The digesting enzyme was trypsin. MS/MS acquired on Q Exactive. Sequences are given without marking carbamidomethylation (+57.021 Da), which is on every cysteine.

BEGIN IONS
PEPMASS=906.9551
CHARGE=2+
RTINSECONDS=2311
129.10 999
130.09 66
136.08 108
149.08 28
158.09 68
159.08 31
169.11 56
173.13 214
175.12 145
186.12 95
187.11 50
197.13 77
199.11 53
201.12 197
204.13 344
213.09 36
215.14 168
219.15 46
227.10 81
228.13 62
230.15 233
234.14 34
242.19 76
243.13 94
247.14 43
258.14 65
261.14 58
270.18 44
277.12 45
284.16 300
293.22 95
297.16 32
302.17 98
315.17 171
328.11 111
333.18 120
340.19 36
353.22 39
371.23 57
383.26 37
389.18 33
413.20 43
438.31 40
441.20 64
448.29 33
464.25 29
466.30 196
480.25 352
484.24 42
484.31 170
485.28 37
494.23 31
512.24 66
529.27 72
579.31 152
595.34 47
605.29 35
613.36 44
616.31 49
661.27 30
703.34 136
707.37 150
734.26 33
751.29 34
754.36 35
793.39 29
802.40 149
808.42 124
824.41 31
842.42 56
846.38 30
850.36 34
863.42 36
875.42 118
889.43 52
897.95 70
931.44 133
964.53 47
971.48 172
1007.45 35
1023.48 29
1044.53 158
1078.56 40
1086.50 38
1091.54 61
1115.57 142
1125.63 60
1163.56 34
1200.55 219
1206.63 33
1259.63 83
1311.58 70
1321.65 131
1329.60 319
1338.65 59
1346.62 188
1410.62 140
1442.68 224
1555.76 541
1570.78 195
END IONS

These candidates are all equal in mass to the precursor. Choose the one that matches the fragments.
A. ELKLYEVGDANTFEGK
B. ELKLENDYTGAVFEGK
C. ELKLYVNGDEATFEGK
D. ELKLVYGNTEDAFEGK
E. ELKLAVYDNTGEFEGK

B, sequence ELKLENDYTGAVFEGK. Matching b and y ions: 11 for A, 18 for B, 10 for C, 10 for D and 11 for E.

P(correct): 99%
Peaks accounted for:
mz,ion
129.10,y1-H2O
130.09,y1-NH3
136.08,immonium Y
186.12,y2-H2O
187.11,y2-NH3
204.13,y2
215.14,a2
228.13,int(GAV)
243.13,b2
315.17,y3-H2O
333.18,y3
353.22,b3-H2O
371.23,b3
466.30,b4-H2O
480.25,y4
484.31,b4
579.31,y5
595.34,b5-H2O
613.36,b5
707.37,y7
808.42,y8
824.41,b7-H2O
842.42,b7
897.95,p-H2O++
971.48,y9
1086.50,y10
1163.56,b10
1200.55,y11
1311.58,y12-H2O
1329.60,y12
1442.68,y13
1570.78,y14